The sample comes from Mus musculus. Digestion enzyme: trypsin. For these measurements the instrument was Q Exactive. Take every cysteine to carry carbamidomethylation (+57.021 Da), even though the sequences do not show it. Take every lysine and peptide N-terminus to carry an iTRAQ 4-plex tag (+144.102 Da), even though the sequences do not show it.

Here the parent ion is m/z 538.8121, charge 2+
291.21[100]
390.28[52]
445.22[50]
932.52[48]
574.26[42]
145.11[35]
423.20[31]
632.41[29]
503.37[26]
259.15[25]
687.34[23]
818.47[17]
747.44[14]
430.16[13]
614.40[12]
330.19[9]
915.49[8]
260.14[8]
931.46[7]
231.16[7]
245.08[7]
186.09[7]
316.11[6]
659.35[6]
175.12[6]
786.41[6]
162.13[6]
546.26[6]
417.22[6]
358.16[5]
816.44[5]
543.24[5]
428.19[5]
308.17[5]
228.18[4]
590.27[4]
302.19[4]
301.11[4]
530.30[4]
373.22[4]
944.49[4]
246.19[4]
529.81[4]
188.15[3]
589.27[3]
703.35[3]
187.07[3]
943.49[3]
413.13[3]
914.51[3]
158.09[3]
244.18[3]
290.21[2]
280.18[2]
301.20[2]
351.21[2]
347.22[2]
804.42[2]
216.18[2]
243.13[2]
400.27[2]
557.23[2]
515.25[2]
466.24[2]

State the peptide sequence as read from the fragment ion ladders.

The precursor has m/z 538.8121 and charge 2+, which gives a neutral mass of 1075.610 Da.

y series, C-terminal end first, starting from the mass of water plus a proton (19.018):
y1 291.21: +272.19 = K(+144.10)
y2 390.28: +99.07 = V
y3 503.37: +113.09 = L/I
y4 632.41: +129.04 = E
y5 747.44: +115.03 = D
y6 818.47: +71.03 = A
The last y ion falls 258.15 short of MH+, which corresponds to N with the terminal +144.10

For the b series, read from the N-terminus and start from a proton (1.007):
b1 259.15: +258.14 = N with the terminal +144.10
b2 330.19: +71.04 = A
b3 445.22: +115.03 = D
b4 574.26: +129.04 = E
b5 687.34: +113.08 = L/I
b6 786.41: +99.07 = V
From the final b ion to the whole peptide (MH+ minus water): 272.20 = K(+144.10)

The matched peptide reads NADELVK and has a calculated mass of 1075.612 Da. The masses do not tell L from I, so that choice is not read from the ladders.

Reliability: confident, 99%
Ion assignments: {"y1": 291.21, "y2": 390.28, "b3": 445.22, "b4": 574.26, "intact tag": 145.11, "y4": 632.41, "y3": 503.37, "b1": 259.15, "b5": 687.34, "y6": 818.47, "y5": 747.44, "y4-H2O": 614.40, "b2": 330.19, "a1": 231.16, "internal DE": 245.08, "internal ADE": 316.11, "a5": 659.35, "b6": 786.41, "a4": 546.26, "a3": 417.22, "internal DEL": 358.16, "b3-NH3": 428.19, "a2": 302.19, "precursor-NH3++": 530.30, "precursor-H2O++": 529.81, "internal AD": 187.07, "internal EL": 243.13, "b4-NH3": 557.23}